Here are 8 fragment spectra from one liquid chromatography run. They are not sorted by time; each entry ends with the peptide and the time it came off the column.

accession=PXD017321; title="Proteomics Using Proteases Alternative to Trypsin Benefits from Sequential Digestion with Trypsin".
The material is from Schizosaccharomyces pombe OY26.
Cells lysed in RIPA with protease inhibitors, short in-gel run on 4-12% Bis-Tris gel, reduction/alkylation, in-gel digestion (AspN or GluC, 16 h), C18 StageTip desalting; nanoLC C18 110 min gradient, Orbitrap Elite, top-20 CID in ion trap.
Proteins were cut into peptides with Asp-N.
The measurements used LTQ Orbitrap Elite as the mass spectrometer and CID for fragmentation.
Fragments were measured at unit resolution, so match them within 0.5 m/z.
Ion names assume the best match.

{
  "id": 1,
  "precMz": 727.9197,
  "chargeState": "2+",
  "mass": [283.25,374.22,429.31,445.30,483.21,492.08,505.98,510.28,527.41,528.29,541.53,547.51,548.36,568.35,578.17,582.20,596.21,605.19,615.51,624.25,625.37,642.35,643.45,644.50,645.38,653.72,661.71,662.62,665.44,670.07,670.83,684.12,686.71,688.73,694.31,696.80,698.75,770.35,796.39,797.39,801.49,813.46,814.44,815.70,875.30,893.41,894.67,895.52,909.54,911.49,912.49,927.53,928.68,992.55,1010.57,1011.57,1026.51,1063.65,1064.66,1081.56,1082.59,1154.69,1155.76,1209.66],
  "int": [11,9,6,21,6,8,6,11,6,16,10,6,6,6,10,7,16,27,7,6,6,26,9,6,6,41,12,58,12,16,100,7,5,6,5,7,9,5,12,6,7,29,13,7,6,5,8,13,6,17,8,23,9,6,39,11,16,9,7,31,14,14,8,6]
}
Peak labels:
283.25  b3-H2O
374.22  y3
429.31  b4
445.30  y4
510.28  b5-H2O
527.41  y5-NH3
528.29  b5
541.53  b11++
578.17  y11++
615.51  y6
624.25  b6-H2O
625.37  b6-NH3
642.35  b6
643.45  b6 13C
662.62  b13++
670.83  y13++
796.39  y8-NH3
797.39  y8-NH3 13C
813.46  y8
814.44  y8 13C
893.41  b9-H2O
909.54  y9-H2O
911.49  b9
912.49  b9 13C
927.53  y9
928.68  y9 13C
992.55  b10-H2O
1010.57  b10
1011.57  b10 13C
1026.51  y10
1063.65  b11-H2O
1081.56  b11
1082.59  b11 13C
1154.69  y11
1155.76  y11 13C
1209.66  b12
Peptide: DGKKVNPTAVAKNL
ID confidence: 99%
Eluted at 47.9 min

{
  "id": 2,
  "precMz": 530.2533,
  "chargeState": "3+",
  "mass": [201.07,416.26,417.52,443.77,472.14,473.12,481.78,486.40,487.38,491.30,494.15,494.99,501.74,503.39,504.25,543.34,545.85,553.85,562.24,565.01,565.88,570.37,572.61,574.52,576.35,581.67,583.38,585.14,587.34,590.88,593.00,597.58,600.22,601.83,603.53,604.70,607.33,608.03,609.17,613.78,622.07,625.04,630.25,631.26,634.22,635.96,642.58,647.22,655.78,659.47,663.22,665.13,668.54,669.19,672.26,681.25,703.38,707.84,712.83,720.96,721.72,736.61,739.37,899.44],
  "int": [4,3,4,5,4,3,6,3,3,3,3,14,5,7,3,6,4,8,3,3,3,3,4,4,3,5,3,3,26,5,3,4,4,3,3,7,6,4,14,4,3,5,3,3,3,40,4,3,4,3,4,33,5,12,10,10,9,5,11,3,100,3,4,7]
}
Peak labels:
562.24  y5
665.13  b12++
681.25  y12++
703.38  b6
712.83  b13-NH3++ or b13-H2O++
721.72  b13++
899.44  b8
Peptide: DIYHSSPVKGEDLE
ID confidence: 98%
Eluted at 64.3 min

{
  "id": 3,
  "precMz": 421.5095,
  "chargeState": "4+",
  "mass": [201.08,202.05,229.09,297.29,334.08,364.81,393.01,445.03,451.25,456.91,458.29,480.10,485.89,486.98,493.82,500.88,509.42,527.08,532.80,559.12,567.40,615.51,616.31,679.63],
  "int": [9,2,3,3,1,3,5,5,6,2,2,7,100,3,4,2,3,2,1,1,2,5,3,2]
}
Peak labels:
201.08  a2
229.09  b2
445.03  y8++
485.89  y13+++
509.42  y9++
615.51  y11++
Peptide: DLPKLVEGLKRLSKS
ID confidence: 99%
Eluted at 76.9 min

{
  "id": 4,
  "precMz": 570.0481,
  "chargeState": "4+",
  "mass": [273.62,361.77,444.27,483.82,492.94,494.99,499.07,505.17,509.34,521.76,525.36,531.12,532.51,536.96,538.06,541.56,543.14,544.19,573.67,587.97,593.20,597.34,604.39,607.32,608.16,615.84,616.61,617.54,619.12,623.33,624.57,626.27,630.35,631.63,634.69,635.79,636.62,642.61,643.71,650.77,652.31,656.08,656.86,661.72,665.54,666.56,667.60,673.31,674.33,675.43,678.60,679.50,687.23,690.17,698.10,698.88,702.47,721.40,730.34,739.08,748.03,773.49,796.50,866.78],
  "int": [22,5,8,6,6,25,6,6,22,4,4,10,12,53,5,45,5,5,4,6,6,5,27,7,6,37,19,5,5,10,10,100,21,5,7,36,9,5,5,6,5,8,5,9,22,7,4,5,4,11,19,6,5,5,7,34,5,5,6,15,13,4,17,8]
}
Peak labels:
273.62  y4++
494.99  y8++
531.12  y13+++ or a4
615.84  y10++
635.79  y15+++
665.54  y11++
675.43  y5
678.60  y16+++
687.23  b5
739.08  y12++
Peptide: DEKWQNFVNKTLVETRNR
ID confidence: 99%
Eluted at 74.0 min

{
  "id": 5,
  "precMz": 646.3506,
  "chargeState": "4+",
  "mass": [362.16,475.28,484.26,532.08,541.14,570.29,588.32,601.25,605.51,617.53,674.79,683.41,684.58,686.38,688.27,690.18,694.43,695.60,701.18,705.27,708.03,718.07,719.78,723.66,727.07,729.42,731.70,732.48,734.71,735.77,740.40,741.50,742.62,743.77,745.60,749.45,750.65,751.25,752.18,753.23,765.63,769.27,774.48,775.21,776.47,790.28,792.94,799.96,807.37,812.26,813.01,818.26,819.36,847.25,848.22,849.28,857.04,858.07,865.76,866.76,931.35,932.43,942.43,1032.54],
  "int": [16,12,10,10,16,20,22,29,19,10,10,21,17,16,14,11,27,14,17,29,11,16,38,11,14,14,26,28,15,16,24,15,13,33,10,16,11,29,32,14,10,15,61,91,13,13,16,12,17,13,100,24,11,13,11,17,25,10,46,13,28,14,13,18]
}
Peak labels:
570.29  b5
683.41  b6
690.18  b13++
740.40  b7
752.18  y13++
774.48  b21+++
847.25  b16++
865.76  y15++
Peptide: DRNIALGINLNALSKVLRC(cam)AQNE
ID confidence: 99%
Eluted at 107.2 min

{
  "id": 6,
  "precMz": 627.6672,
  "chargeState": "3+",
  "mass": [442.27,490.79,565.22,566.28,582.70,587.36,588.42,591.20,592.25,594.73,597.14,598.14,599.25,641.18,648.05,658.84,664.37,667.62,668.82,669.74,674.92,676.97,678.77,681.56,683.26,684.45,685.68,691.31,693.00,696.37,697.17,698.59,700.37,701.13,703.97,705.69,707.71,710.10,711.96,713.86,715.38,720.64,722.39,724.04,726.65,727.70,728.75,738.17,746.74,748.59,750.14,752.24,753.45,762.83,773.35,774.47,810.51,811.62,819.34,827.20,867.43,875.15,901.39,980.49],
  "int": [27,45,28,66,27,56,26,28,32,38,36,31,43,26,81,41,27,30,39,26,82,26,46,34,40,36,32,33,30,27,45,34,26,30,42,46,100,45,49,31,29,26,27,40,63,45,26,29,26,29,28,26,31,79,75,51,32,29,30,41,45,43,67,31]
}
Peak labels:
442.27  y8-H2O++ or y5-NH3
490.79  b9++
587.36  y6
588.42  y6 13C
648.05  b11++
664.37  b6-H2O
705.69  y13++
711.96  b12++
762.83  y14++ or b13++
773.35  y7
810.51  b7
827.20  y15++
867.43  b8
875.15  b15++
901.39  y8
980.49  b9
Peptide: DIKDPLQGIQWKTPQGG
ID confidence: 99%
Eluted at 91.7 min

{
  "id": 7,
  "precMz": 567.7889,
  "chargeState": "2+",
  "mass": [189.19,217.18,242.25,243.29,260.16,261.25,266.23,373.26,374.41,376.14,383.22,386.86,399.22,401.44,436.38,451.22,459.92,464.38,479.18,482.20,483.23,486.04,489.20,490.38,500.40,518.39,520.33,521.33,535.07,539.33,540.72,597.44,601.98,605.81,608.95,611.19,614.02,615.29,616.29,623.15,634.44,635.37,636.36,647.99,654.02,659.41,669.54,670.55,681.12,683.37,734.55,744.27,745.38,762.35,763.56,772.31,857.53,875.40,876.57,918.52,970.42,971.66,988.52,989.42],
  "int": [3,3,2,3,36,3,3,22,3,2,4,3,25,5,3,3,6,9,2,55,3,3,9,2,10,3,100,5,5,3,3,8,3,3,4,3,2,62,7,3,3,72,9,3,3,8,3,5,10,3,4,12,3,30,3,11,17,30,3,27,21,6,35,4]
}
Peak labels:
189.19  a2
217.18  b2
242.25  y2-H2O
260.16  y2
373.26  y3
374.41  y3 13C
383.22  b4-H2O
482.20  b5-H2O
483.23  b5-H2O 13C
500.40  b5
520.33  y4
521.33  y4 13C
615.29  b6
616.29  b6 13C
635.37  y5
636.36  y5 13C
744.27  b7-H2O
745.38  b7-H2O 13C
762.35  b7
857.53  b8-H2O
875.40  b8
876.57  b8 13C
918.52  y8
970.42  b9-H2O
988.52  b9
989.42  b9 13C
Peptide: DTPSVDFILQ
ID confidence: 99%
Eluted at 123.3 min

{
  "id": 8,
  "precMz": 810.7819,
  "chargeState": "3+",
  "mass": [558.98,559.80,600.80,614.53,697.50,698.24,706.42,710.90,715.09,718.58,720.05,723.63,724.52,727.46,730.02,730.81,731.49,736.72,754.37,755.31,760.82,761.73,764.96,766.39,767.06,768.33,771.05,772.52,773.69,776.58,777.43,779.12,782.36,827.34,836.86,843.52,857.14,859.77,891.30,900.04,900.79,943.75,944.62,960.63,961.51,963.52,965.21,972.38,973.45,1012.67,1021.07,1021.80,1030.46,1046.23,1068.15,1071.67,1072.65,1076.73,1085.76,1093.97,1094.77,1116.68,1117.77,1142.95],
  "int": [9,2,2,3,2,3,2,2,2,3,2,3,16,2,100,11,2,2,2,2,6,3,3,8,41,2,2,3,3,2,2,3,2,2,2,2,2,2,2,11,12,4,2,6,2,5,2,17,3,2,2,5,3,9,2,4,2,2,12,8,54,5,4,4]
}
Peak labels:
558.98  y11++
724.52  b21+++ or y21-NH3+++
730.02  y21+++
900.04  y17++
960.63  y9
961.51  y9 13C
972.38  y19++
1071.67  b10
1072.65  b10 13C
1116.68  y11
1117.77  y11 13C
Peptide: DQPFGSPKITKDGVTVARSVSLK
ID confidence: 99%
Eluted at 70.6 min